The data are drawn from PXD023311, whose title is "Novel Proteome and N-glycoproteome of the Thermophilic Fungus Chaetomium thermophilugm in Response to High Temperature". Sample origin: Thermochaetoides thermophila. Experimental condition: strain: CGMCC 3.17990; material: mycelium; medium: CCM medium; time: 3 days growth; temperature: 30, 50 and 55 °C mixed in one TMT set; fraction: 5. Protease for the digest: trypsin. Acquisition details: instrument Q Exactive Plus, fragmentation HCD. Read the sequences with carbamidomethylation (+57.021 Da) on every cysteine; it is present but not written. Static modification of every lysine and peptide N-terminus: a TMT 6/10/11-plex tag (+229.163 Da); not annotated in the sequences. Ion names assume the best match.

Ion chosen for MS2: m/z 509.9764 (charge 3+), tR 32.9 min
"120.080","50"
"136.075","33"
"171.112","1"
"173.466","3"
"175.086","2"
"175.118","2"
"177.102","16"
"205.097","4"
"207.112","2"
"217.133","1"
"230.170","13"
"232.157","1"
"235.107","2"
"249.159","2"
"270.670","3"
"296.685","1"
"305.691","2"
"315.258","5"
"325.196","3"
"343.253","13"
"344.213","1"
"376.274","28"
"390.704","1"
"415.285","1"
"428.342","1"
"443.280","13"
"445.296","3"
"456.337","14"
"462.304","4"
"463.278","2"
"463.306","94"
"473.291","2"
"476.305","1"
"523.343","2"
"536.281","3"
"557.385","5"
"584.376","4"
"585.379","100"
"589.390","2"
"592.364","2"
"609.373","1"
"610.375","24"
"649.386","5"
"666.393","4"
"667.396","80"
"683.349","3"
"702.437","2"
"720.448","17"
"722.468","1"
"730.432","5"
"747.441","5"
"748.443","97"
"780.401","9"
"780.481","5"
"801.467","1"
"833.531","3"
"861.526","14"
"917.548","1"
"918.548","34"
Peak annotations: y1 at 376.274; y2 at 463.306; y2²⁺ at 232.157; y3 at 610.375; y3²⁺ at 305.691; y4 at 667.396; y5 at 780.481; b1 at 343.253; b2 at 456.337; b3 at 585.379; b4 at 748.443; b5 at 861.526; b6 at 918.548; y2-H2O at 445.296; y3-H2O at 592.364; y3-H2O²⁺ at 296.685; y4-H2O at 649.386; y4-H2O²⁺ at 325.196; b4-H2O at 730.432; a1 at 315.258; a2 at 428.342; a3 at 557.385; a4 at 720.448; a5 at 833.531; internal LG at 171.112; internal GF-CO at 177.102; internal GF at 205.097; internal FS-CO at 207.112; internal FS at 235.107; imm F at 120.080; imm Y at 136.075; cleaved tag at 230.170
Top candidate: IIEYLGFSK
Reliability: near certain
Mods: only the fixed ones | Calculated monoisotopic mass: 1526.9114 Da | Error: -2.6 ppm | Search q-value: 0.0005 | Protein's organism: Chaetomium thermophilum | Measured neutral mass: 1526.907 Da | Order not fixed by the main ion series: none